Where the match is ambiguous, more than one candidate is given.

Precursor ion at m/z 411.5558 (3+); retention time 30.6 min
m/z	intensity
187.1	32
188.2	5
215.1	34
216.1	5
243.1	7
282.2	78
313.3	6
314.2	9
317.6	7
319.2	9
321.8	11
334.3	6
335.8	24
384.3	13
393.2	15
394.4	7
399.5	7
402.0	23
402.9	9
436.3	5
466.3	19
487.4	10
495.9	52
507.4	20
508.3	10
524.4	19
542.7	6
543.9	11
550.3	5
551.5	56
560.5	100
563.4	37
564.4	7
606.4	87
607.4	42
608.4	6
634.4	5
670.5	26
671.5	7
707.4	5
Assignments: {"a2": 215.1, "b2": 243.1, "y5^2": 282.2, "y6^2": 317.6, "y3": 319.2, "b6^2": 335.8, "b7^2": 384.3, "y4": 466.3, "y9^2": 495.9, "b10^2": 543.9, "y10^2": 560.5, "y5": 563.4, "y5+i": 564.4, "y6": 634.4, "b6": 670.5, "b6+i": 671.5}
Ranked matches:
1) IEKVEAPFGDK (confidence 0.99)
Monoisotopic mass: 1231.6449 Da
Precursor mass error: +0.6 ppm
Backbone bonds with an ion: 7 of 10
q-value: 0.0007
Precursor neutral mass: 1231.646 Da

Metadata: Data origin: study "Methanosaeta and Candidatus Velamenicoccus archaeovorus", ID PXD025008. Recorded for this sample: run type: fraction series; organism: Methanosaeta and Candidatus Velamenicoccus archaeovorus (enrichment culture); material: cells; medium: methanogenic medium with limonene as carbon source; extract: 10 000 S pellet (10kS cells); fraction: gel slice 02. Proteolysis: trypsin. MS2 spectra: CID, acquired on LTQ Orbitrap Velos. MS2 resolution: low (0.5 m/z tolerance).